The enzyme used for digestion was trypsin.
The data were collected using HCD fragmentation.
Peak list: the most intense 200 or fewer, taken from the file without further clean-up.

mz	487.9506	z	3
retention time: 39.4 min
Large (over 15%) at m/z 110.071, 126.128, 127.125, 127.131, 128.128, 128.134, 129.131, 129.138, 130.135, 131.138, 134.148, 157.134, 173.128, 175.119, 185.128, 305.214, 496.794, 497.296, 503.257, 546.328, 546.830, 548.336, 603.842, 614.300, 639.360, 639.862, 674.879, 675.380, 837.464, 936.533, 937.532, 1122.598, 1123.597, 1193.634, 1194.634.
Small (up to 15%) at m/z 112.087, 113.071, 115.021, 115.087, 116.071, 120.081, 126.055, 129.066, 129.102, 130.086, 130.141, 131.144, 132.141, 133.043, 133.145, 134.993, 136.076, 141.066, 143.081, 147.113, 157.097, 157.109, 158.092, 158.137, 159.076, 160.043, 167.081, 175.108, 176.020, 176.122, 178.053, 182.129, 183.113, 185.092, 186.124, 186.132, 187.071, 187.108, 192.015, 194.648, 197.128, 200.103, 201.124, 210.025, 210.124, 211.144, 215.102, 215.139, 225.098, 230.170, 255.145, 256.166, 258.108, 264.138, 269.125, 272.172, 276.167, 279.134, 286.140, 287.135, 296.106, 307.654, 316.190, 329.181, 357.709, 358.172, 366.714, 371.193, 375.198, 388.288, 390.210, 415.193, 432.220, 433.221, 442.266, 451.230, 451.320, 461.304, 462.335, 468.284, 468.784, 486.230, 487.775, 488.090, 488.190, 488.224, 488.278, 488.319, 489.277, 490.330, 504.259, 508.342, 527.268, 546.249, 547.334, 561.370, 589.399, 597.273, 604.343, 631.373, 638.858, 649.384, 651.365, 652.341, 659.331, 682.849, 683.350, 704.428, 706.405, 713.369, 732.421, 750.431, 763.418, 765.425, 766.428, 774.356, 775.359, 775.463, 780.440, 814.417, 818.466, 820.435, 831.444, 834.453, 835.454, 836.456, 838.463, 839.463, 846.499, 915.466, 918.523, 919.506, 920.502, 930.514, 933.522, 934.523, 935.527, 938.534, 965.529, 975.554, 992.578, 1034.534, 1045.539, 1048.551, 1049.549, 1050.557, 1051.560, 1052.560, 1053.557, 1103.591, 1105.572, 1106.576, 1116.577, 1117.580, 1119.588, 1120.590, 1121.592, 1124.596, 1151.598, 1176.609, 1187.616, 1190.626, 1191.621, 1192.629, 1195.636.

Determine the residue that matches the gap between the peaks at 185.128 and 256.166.
Gap of 71.038 observed, consistent with residue mass 71.037 for alanine (A).

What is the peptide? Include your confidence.
LAADVGK(+304.21)AGAER
How sure: 99%
Alternatives: none

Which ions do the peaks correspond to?
112.087 -> R-NH3 immonium; 115.087 -> int AA-CO; 126.128 -> tag reporter; 127.125 -> tag reporter; 127.131 -> tag reporter; 128.128 -> tag reporter; 128.134 -> tag reporter; 129.066 -> int AG; 129.102 -> int VG-CO; 129.131 -> tag reporter; 129.138 -> tag reporter; 130.135 -> tag reporter; 130.141 -> tag reporter; 131.138 -> tag reporter; 131.144 -> tag reporter; 132.141 -> tag reporter; 133.145 -> tag reporter; 134.148 -> tag reporter; 143.081 -> int AA; 157.097 -> int VG; 157.109 -> y1-H2O; 157.134 -> a2; 158.092 -> y1-NH3; 158.137 -> a2 iso1; 159.076 -> int AD-CO; 175.119 -> y1; 176.122 -> y1 iso1; 185.128 -> b2; 186.132 -> b2 iso1; 187.071 -> int AD; 187.108 -> int DV-CO; 200.103 -> int AGA; 215.102 -> int DV; 256.166 -> b3; 258.108 -> int AAD; 286.140 -> int ADV; 287.135 -> y2-NH3; 305.214 -> tag ion; 358.172 -> y3-NH3; 371.193 -> b4; 375.198 -> y3; 415.193 -> y4-NH3; 432.220 -> y4; 433.221 -> y4 iso1; 462.335 -> int GK(+304.21)-CO; 468.284 -> y6(2+); 468.784 -> y6(2+) iso1; 486.230 -> y5-NH3; 490.330 -> int GK(+304.21); 496.794 -> y7(2+); 497.296 -> y7(2+) iso1; 503.257 -> y5; 504.259 -> y5 iso1; 546.328 -> y8(2+); 546.830 -> y8(2+) iso1; 547.334 -> y8(2+) iso2; 561.370 -> int GK(+304.21)A; 589.399 -> int VGK(+304.21); 603.842 -> y9(2+); 604.343 -> y9(2+) iso1; 639.360 -> y10(2+); 639.862 -> y10(2+) iso1; 674.879 -> y11(2+); 675.380 -> y11(2+) iso1; 704.428 -> int DVGK(+304.21); 975.554 -> y7-NH3; 992.578 -> y7